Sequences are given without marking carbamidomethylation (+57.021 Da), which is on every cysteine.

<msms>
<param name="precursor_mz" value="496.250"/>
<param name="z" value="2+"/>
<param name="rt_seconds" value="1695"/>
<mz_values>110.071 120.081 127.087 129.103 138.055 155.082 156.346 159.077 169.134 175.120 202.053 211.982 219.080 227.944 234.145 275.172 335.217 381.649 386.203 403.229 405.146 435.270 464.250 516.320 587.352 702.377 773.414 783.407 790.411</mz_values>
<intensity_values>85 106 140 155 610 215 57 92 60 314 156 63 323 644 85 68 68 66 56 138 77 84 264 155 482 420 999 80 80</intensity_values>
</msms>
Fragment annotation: 155.082 b2-64; 175.120 y1; 219.080 b2; 386.203 y3-17; 403.229 y3; 405.146 b4; 464.250 parent-64^2; 516.320 y4; 587.352 y5; 702.377 y6; 773.414 y7
Sequence: AM[Oxidation]ADALLDR
Assignment confidence: 99%
Chemical formula: C40H70N12O15S; Intensity explained: 56%; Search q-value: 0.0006; Order not shown by the fragments: A1-M2, L7-D8

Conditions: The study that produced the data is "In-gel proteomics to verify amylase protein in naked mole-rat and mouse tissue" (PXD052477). Species listed for the study: Mus musculus and Heterocephalus glaber. The study asks how naked mole-rat hearts handle glycogen under anoxia and whether amylase protein is present in naked mole-rat and mouse organs. Heart, liver and brain homogenates from both species were separated by SDS-PAGE, and bands in the expected amylase size ranges were excised and analysed by proteomics to verify amylase. The sample: extract: in-gel tryptic digest. Proteolysis: trypsin. How were the spectra acquired? On Orbitrap Exploris 480, using HCD.